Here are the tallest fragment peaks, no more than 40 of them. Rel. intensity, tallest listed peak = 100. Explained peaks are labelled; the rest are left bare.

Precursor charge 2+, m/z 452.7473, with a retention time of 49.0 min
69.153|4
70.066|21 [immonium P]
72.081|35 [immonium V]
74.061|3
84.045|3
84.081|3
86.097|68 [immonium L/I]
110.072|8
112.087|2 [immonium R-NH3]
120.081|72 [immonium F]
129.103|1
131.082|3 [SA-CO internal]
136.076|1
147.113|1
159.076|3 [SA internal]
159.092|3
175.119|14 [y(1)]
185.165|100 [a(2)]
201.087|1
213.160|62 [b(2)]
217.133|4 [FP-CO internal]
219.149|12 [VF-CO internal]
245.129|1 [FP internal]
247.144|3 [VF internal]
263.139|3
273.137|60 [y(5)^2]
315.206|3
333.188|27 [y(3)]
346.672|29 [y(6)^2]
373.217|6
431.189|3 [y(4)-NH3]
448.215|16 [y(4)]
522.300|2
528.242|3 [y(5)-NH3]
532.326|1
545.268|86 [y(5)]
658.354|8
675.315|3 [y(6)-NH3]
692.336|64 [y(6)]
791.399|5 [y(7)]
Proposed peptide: LVFPDSAR
Confidence: 99%
Modified residues: none; Chemical formula: C41H65N11O12; Calculated monoisotopic mass: 903.4814 Da; Error: -1.5 ppm; Intensity explained: 93%; Backbone bonds with an ion: 6 of 7; Protein match: Transglutaminase family protein (F7D13_13615, A0ABX6EJQ6); Measured neutral mass: 903.480 Da; Stretches of unproven order: S6-A7

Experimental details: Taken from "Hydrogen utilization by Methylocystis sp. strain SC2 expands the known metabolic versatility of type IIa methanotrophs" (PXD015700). organism=Methylocystis hydrogenophila. The study tests whether the type IIa methanotroph Methylocystis sp. strain SC2 can use hydrogen together with methane to raise biomass and protein yield. Cultures were grown at different CH4/O2 ratios with or without added H2, and their proteomes were compared by label-free proteomics. The sample: strain: SC2; material: cells. Proteolysis: trypsin. Tandem mass spectra were obtained on Q Exactive.